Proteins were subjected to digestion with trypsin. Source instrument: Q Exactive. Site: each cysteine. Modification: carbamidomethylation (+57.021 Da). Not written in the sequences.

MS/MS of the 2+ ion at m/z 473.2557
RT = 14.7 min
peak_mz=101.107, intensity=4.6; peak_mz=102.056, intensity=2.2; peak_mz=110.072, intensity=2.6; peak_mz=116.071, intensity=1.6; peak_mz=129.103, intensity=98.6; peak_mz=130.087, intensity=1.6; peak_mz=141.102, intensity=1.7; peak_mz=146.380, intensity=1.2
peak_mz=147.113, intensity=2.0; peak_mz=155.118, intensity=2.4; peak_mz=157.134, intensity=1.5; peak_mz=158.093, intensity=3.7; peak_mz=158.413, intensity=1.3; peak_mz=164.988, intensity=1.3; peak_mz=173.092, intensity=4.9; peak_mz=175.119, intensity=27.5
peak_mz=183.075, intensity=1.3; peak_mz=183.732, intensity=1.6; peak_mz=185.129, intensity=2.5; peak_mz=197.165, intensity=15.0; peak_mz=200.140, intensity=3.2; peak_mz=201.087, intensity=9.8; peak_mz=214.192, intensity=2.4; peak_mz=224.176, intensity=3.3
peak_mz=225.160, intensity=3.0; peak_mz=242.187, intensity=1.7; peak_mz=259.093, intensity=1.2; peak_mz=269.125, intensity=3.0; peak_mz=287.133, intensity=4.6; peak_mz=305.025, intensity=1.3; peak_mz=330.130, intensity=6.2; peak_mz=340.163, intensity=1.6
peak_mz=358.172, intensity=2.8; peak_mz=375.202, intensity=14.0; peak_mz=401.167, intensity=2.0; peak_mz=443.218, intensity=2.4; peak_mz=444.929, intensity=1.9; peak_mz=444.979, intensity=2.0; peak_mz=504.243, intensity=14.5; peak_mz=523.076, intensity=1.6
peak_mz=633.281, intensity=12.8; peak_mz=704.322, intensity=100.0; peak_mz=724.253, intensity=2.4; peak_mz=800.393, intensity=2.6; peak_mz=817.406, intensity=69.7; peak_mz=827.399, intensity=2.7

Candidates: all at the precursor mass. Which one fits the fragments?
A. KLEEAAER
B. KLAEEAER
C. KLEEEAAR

Candidate B: KLAEEAER. Matched b and y ions per candidate: 5 for A, 7 for B and 4 for C.

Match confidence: near certain
Identified fragments: 175.119 y1, 375.202 y3, 504.243 y4, 633.281 y5, 704.322 y6, 817.406 y7, 242.187 b2, 158.093 y1-NH3, 287.133 y2-NH3, 358.172 y3-NH3, 224.176 b2-H2O, 225.160 b2-NH3, 101.107 a1, 214.192 a2, 157.134 int(LA-CO), 173.092 int(AE-CO), 183.075 int(AE-H2O), 185.129 int(LA), 201.087 int(AE), 259.093 int(EE), 330.130 int(AEE), 401.167 int(AEEA), 102.056 immonium E